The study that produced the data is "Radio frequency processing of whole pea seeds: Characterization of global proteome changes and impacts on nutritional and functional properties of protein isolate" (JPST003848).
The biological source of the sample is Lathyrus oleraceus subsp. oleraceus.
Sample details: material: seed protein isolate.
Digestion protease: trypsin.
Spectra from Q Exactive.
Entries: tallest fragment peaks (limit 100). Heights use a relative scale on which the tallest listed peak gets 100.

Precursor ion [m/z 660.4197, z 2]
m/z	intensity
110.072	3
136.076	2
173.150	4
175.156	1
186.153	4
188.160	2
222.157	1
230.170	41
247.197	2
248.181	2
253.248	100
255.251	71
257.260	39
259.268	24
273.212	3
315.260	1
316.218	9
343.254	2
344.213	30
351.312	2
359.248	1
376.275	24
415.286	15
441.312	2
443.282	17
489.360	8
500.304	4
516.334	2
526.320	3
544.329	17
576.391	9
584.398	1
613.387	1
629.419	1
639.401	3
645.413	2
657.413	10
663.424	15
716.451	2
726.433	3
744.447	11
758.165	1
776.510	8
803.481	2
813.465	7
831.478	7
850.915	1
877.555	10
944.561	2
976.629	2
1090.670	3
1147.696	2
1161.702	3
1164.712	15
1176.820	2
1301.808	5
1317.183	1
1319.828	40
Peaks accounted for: 376.275 (y(1) +K[TMT6plex]); 489.360 (y(2) +I); 576.391 (y(3) +S); 663.424 (y(4) +S); 776.510 (y(5) +L); 877.555 (y(6) +T); 976.629 (y(7) +V); 344.213 (b(1) +[TMT6plex]-N); 443.282 (b(2) +V); 544.329 (b(3) +T); 657.413 (b(4) +L); 744.447 (b(5) +S); 831.478 (b(6) +S); 944.561 (b(7) +I); 359.248 (y(1)-NH3); 645.413 (y(4)-H2O); 526.320 (b(3)-H2O); 639.401 (b(4)-H2O); 726.433 (b(5)-H2O); 813.465 (b(6)-H2O); 316.218 (a(1)); 415.286 (a(2)); 516.334 (a(3)); 629.419 (a(4)); 716.451 (a(5)); 803.481 (a(6)); 1319.828 (p); 230.170 (intact tag)
First choice: [TMT6plex]-NVTLSSIK[TMT6plex]
Estimated confidence: very strong
Formula: C53[13C]8H108N12[15N]2O17 | Theoretical neutral mass: 1318.8226 Da | Mass error: +1.7 ppm | Intensity explained: 50% | Bonds covered: 7 of 7 | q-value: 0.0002 | Source protein: Acetyltransferase component of pyruvate dehydrogenase complex (KIW84_045811, A0A9D5AXP6)